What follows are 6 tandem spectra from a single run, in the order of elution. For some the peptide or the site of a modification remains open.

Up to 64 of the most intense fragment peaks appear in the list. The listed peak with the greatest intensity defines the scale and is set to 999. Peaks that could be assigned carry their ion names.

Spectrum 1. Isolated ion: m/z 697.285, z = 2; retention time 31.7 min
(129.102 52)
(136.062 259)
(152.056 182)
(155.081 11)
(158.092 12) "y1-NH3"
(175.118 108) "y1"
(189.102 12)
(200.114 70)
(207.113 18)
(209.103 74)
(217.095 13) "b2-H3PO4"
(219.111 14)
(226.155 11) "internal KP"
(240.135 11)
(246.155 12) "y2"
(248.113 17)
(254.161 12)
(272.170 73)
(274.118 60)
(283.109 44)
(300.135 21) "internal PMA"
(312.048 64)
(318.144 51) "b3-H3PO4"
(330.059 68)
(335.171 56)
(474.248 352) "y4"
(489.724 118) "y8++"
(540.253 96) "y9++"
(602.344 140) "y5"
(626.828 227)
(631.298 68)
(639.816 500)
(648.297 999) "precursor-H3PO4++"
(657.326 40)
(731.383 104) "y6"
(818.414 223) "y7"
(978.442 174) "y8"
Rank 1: S[+79.9663]FTC[+57.0215]SEKPMAR (prob. 0.98)
Matched intensity: 56%
Observed mass: 1392.555 Da
Order not shown by the fragments: S1-F2, P8-M9

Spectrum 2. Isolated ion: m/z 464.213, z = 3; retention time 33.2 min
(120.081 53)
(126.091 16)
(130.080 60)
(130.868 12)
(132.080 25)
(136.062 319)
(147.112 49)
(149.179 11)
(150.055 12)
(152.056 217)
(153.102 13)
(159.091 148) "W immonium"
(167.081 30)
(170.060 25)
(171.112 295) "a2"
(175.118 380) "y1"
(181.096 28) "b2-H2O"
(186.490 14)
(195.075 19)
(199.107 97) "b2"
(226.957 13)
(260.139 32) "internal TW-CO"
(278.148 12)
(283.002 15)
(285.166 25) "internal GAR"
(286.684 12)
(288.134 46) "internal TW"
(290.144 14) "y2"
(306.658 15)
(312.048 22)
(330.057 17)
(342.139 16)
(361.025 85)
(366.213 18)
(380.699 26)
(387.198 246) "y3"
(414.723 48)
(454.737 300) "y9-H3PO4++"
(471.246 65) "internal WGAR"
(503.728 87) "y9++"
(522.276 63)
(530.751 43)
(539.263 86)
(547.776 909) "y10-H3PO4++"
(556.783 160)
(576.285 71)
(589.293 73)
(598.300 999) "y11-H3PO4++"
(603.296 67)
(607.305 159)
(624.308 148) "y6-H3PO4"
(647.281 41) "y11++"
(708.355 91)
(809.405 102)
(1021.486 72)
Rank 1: PTWGARPAS[+79.9663]PDR (prob. 0.99)
Matched intensity: 64%
Observed mass: 1389.617 Da
Order not shown by the fragments: G4-S9

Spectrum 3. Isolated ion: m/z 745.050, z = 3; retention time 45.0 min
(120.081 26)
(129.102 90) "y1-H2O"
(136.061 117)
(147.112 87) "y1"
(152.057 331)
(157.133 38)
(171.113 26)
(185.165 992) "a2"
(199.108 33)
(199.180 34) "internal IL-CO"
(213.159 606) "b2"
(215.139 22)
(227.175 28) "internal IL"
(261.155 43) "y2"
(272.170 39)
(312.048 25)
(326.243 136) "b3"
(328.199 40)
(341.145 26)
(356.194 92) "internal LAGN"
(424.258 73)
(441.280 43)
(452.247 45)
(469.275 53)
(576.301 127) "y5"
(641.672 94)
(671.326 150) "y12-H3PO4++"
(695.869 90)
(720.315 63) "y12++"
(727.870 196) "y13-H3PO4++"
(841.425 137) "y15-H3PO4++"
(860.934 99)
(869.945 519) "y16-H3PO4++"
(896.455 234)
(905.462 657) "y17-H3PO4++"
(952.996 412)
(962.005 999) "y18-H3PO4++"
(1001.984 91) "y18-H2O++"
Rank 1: VILAGNLLS[+79.9663]HSTQSRDSINK (prob. 0.30); VILAGNLLSHSTQS[+79.9663]RDSINK (prob. 0.15); VILAGNLLSHSTQSRDS[+79.9663]INK (prob. 0.15); VILAGNLLSHS[+79.9663]TQSRDSINK (prob. 0.15); something else (prob. 0.25)
These differ only in where the modification sits.
Observed mass: 2232.128 Da

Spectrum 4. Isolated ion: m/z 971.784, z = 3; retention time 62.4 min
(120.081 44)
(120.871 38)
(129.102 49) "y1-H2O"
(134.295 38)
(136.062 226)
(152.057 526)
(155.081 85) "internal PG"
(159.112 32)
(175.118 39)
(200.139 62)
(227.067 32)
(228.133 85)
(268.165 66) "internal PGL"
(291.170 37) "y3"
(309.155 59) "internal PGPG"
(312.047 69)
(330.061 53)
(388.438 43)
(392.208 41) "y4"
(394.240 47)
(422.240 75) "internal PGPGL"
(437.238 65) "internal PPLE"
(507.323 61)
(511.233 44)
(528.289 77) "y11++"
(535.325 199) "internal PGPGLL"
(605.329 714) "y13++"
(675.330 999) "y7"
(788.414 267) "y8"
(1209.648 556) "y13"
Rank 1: QS[+79.9663]PPLEVSDGEADGLEPGPGLLPGETGSK (prob. 0.50); QSPPLEVS[+79.9663]DGEADGLEPGPGLLPGETGSK (prob. 0.10); something else (prob. 0.40)
These differ only in where the modification sits.
Observed mass: 2912.330 Da

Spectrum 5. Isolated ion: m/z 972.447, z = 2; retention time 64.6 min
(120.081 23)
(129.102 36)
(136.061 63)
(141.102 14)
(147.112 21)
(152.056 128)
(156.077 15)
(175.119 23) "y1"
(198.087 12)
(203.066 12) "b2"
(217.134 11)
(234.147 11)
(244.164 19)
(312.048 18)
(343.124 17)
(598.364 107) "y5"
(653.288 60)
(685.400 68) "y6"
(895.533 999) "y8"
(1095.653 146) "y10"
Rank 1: SDS[+79.9663]QAS[+79.9663]LTVPLSPQVVR (prob. 0.75); S[+79.9663]DSQAS[+79.9663]LTVPLSPQVVR (prob. 0.05); something else (prob. 0.20)
These differ only in where the modification sits.
Observed mass: 1942.879 Da

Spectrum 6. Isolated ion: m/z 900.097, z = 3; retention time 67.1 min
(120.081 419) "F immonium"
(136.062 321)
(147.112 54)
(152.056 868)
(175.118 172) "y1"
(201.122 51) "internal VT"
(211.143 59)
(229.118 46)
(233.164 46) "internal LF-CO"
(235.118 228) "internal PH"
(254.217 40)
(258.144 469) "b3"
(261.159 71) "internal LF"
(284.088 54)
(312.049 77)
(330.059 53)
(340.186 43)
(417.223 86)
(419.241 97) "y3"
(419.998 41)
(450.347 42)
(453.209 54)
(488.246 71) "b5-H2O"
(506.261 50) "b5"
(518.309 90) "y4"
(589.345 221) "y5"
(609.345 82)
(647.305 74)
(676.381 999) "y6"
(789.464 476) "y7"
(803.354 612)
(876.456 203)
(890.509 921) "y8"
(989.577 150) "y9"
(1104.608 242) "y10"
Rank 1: SGLFTNTEPHS[+79.9663]ITEDVTISAVMLR (prob. 0.40); SGLFTNTEPHSIT[+79.9663]EDVTISAVMLR (prob. 0.25); SGLFTNT[+79.9663]EPHSITEDVTISAVMLR (prob. 0.15); something else (prob. 0.20)
These differ only in where the modification sits.
Observed mass: 2697.269 Da

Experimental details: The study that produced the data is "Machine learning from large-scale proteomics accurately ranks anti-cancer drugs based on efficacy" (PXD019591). Derived from Homo sapiens. The sample: material: cancer cell line. Peptides were produced with trypsin as the protease. Acquired on Q Exactive Plus.